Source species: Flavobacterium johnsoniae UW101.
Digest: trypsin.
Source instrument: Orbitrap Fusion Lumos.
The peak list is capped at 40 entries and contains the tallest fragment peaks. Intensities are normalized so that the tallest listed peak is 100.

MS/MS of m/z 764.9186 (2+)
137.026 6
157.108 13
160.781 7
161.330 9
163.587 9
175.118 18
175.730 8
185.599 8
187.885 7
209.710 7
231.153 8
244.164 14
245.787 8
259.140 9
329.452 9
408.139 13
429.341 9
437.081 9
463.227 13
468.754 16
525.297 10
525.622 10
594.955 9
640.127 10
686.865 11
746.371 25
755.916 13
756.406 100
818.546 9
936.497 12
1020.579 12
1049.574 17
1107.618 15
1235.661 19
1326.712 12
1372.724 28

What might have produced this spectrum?
RHQSSLINLFGTR
Estimated confidence: 0.99
Runners-up: none close

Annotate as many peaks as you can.
y1 175.118, y9 1020.579, y10 1107.618, y11 1235.661, y12 1372.724, y12^2 686.865, b8 936.497, b8^2 468.754, b9 1049.574, b9^2 525.297, y1-18 157.108, y2-17 259.140, y4-17 463.227, precursor-18^2 755.916, precursor-17^2 756.406

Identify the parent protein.
TonB-dependent receptor (Fjoh_2466, A5FH32), residues 182 to 194.

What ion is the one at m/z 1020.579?
What appears at m/z 1020.579 is y9, namely the last 9 residues (SLINLFGTR), charge 1+.

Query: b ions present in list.
b8 and b9.

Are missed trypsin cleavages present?
Count: 1. Location: after R1.